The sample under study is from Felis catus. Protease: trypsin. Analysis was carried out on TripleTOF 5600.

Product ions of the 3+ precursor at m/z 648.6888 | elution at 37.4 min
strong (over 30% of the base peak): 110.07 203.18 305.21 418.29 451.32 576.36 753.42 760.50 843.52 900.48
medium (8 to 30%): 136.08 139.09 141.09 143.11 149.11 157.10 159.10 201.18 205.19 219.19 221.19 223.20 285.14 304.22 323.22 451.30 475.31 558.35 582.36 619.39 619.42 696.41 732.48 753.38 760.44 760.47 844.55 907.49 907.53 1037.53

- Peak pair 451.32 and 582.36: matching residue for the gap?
  Peak-to-peak difference 131.04; matches methionine (M), residue mass 131.04.

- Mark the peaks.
  m/z 110.07: imm. H
m/z 305.21: intact tag
m/z 451.32: y1+
m/z 558.35: b3-H2O+
m/z 576.36: b3+
m/z 582.36: y2+
m/z 696.41: y3+
m/z 753.42: y4+
m/z 760.50: b5+
m/z 843.52: b6-CH4SO+
m/z 900.48: y5+
m/z 907.53: b6+

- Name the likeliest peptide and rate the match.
  [iTRAQ8plex]-LTGAIM[Oxidation]HFGNMK[iTRAQ8plex] - 99%